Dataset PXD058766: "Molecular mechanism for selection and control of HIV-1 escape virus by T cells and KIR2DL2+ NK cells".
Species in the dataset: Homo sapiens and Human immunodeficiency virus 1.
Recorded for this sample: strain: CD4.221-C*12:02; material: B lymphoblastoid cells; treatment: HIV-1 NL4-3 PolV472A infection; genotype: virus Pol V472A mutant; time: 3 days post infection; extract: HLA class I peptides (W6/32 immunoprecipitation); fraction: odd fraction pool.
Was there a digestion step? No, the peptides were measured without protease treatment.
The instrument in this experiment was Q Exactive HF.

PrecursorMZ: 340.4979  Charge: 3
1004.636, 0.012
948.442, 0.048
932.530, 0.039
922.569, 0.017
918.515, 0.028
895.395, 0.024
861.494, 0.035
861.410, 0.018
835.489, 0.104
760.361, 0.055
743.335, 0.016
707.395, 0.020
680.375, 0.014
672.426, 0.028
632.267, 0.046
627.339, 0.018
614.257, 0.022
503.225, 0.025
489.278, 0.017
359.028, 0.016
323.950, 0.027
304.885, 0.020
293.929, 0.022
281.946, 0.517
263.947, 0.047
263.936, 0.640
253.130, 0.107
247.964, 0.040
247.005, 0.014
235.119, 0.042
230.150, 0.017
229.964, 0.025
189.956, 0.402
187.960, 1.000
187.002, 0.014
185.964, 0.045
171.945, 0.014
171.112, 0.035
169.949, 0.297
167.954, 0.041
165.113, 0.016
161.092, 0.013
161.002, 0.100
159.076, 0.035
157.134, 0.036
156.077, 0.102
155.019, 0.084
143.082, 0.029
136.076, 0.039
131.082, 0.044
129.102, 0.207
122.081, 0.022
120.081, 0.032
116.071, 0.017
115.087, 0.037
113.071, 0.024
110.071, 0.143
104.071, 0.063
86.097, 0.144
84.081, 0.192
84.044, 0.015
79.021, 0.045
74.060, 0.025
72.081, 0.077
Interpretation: ASTKESYPH
Probability: 90%
Molecular formula: C44H66N12O16
Monoisotopic mass: 1018.4720 Da
Error: -0.1 ppm
Matched intensity: 18%
Source protein: Perilipin-3 (PLIN3, O60664)
Organism: Homo sapiens
Stretches of unproven order: S6-Y7
Interpreted peaks: 156.077 (y1); 253.130 (y2); 503.225 (y4); 632.267 (y5); 760.361 (y6); 861.410 (y7); 948.442 (y8); 159.076 (b2); 235.119 (y2-H2O); 614.257 (y5-H2O); 743.335 (y6-NH3); 131.082 (a2); 74.060 (Imm-T); 84.044 (Imm-E-H2O); 84.081 (Imm-K-NH3); 110.071 (Imm-H); 136.076 (Imm-Y)